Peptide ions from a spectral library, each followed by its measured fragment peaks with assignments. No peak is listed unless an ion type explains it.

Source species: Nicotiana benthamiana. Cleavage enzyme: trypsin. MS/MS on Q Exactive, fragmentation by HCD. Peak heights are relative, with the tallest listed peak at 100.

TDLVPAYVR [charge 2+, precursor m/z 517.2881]
• 169.097	3% <int. PA>
• 175.119	15% <y1>
• 189.087	5% <a2>
• 217.081	26% <b2>
• 302.170	4% <a3>
• 303.173	7% <y5²⁺>
• 330.165	34% <b3>
• 332.160	4% <int. PAY>
• 431.225	2% <int. VPAY>
• 508.284	2% <y4>
• 588.313	5% <y5-NH3>
• 605.339	100% <y5>
• 704.407	12% <y6>
• 817.488	12% <y7>
• 932.518	2% <y8>
Assignment confidence: confident, 99%

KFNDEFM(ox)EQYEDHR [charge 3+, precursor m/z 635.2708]
• 175.119	37% <y1>
• 312.178	100% <y2>
• 427.205	14% <y3>
• 505.241	11% <b4>
• 556.247	32% <y4>
• 719.310	81% <y5>
• 764.331	10% <b6-NH3>
• 781.350	47% <b6>
• 830.336	16% <y6-NH3>
• 847.364	25% <y6>
• 864.390	11% <b7-CH4SO>
• 928.384	14% <b7>
• 976.410	31% <y7>
• 1057.426	11% <b8>
Assignment confidence: confident, 99%

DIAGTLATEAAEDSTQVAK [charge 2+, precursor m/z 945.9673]
• 201.123	36% <a2>
• 212.103	11% <int. TQ-H2O>
• 218.149	19% <y2>
• 229.118	33% <b2>
• 230.113	9% <int. TQ>
• 300.155	16% <b3>
• 317.217	11% <y3>
• 357.177	10% <b4>
• 430.231	11% <a5>
• 440.213	42% <b5-H2O>
• 445.279	11% <y4>
• 458.223	28% <b5>
• 553.295	31% <b6-H2O>
• 571.309	14% <b6>
• 624.335	22% <b7-H2O>
• 633.361	23% <y6>
• 642.348	13% <b7>
• 748.379	25% <y7>
• 854.418	9% <b9-H2O>
• 877.423	33% <y8>
• 948.461	62% <y9>
• 1019.501	62% <y10>
• 1148.542	51% <y11>
• 1249.587	100% <y12>
• 1302.609	14% <y13-H2O>
• 1320.626	98% <y13>
• 1433.707	35% <y14>
• 1534.756	9% <y15>
• 1591.774	13% <y16>
Assignment confidence: confident, 99%